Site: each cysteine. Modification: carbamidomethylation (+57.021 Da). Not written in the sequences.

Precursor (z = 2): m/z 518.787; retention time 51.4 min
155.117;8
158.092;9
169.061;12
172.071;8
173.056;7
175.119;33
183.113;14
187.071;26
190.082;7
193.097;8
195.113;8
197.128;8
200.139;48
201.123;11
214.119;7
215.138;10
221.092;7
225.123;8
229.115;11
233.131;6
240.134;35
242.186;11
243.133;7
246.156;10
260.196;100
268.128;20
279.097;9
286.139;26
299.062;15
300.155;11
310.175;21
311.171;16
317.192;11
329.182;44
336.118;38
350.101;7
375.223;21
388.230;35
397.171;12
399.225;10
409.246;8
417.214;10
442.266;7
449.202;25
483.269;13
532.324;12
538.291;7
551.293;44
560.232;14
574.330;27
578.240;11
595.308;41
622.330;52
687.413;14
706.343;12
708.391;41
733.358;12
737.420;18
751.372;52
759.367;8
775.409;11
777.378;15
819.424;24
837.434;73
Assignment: AKELGYDIK 0.99
Formula: C47H77N11O15
Theoretical neutral mass: 1035.5601 Da
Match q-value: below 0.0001
Protein: Dihydrolipoyl dehydrogenase (SPO2222, Q5LRA7)
Protein positions: 365-373
Organism: Ruegeria pomeroyi
Residues whose order the peaks leave open: I8-K9
Assigned peaks: 260.196 [y2], 837.434 [y7], 200.139 [b2], 329.182 [b3], 708.391 [y6], 595.308 [y5], 336.118 [internal-GYD], 449.202 [internal-LGYD], 819.424 [y7-18], 375.223 [y3], 311.171 [b3-18], 777.378 [b7], 183.113 [b2-17], 483.269 [y8^2+], 300.155 [internal-ELG], 242.186 [y2-18], 759.367 [b7-18], 538.291 [y4], 442.266 [b4]

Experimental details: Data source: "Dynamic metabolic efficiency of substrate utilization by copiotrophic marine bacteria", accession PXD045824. Species in the dataset: Alteromonas macleodii and Ruegeria pomeroyi DSS-3. The sample: strain: DSS-3; material: cells; medium: acetate. Proteins were subjected to digestion with trypsin. Acquisition instrument: Orbitrap Fusion.